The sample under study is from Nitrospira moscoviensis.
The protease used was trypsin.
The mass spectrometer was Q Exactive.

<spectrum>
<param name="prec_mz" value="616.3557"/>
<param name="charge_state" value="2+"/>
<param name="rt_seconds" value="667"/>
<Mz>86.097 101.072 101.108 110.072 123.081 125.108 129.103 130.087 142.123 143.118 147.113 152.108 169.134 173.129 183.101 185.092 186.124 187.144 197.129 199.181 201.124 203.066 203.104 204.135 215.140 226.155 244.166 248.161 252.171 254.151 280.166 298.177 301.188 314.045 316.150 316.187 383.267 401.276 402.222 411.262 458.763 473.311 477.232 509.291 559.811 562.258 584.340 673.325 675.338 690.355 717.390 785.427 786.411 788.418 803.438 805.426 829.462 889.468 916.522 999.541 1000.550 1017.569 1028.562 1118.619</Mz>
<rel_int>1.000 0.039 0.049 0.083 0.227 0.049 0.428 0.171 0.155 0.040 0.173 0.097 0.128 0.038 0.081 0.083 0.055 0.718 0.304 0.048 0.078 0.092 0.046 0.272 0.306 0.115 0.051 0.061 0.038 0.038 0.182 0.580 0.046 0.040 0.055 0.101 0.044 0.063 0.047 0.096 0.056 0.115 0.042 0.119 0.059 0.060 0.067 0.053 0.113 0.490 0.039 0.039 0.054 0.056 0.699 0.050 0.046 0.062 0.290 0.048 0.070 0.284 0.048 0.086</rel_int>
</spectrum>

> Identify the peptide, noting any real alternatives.
LTTIIGRSGEGK (99%)

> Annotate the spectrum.
immonium L/I 86.097
immonium K 101.108
y1-H2O 129.103
y1-NH3 130.087
y1 147.113
internal-TT-H2O 185.092
y2-H2O 186.124
a2 187.144
b2-H2O 197.129
internal-TT 203.104
y2 204.135
b2 215.140
b3-H2O 298.177
y3-NH3 316.150
b3 316.187
y8++ 402.222
b4-H2O 411.262
y9++ 458.763
y5 477.232
y10++ 509.291
y11++ 559.811
y7-NH3 673.325
y7 690.355
y8-H2O 785.427
y8-NH3 786.411
y8 803.438
y9 916.522
y10-NH3 1000.550
y10 1017.569
y11 1118.619

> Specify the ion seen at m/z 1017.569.
For m/z 1017.569, the assignment is y10: the last 10 residues (TIIGRSGEGK), charge 1+.

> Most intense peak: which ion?
The signal at m/z 86.097 corresponds to immonium L/I, namely the immonium ion of leucine or isoleucine.